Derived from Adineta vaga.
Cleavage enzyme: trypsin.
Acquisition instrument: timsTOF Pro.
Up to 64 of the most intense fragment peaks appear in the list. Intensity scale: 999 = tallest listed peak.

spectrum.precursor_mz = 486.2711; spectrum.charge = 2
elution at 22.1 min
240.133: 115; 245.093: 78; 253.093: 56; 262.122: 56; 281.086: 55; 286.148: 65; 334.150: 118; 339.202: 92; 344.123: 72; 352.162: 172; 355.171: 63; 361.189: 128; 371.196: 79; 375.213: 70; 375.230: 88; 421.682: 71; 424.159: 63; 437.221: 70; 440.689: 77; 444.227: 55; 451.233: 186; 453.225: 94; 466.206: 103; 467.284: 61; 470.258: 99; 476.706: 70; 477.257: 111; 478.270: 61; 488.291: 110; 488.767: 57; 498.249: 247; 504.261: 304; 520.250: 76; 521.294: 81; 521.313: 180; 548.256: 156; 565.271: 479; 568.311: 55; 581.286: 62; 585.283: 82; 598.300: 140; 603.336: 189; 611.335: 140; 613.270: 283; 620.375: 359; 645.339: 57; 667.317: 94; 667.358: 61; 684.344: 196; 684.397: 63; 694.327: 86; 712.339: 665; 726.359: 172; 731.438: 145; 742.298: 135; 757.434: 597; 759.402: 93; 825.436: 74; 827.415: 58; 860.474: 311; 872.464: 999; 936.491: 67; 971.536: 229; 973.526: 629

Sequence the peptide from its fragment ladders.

Precursor at m/z 486.2711 and 2+, hence neutral mass 970.528 Da.

y ions: C-terminus first, starting mass water plus a proton (19.018):
y 521.313: +502.295 = residues not identified by this step
y 620.375: +99.062 = V
y 757.434: +137.059 = H
y 872.464: +115.030 = D
What is left from the last y ion to MH+: 99.07 = V

In the b series, reading runs from the N-terminus and begins at a proton (1.007):
b 352.162: +351.155 = residues not identified by this step
b 451.233: +99.071 = V
b 565.271: +114.038 = N
b 712.339: +147.068 = F
b 825.436: +113.097 = L/I
Gap between the last b ion and the whole peptide (MH+, less water): 128.09 = K

matched_peptide = VDHVNFIK; calculated_mass = 970.524 Da. Note that the steps do not separate L from I.

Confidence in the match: almost certain
Assigned peaks: 253.093 -> DH internal | 334.150 -> b(3)-H2O+ | 352.162 -> b(3)+ | 361.189 -> VNF internal | 451.233 -> b(4)+ | 466.206 -> DHVN internal | 477.257 -> p-H2O++ | 498.249 -> HVNF internal | 521.313 -> y(4)+ | 548.256 -> b(5)-NH3+ | 565.271 -> b(5)+ | 620.375 -> y(5)+ | 684.344 -> a(6)+ | 694.327 -> b(6)-H2O+ | 712.339 -> b(6)+ | 757.434 -> y(6)+ | 825.436 -> b(7)+ | 872.464 -> y(7)+ | 971.536 -> p+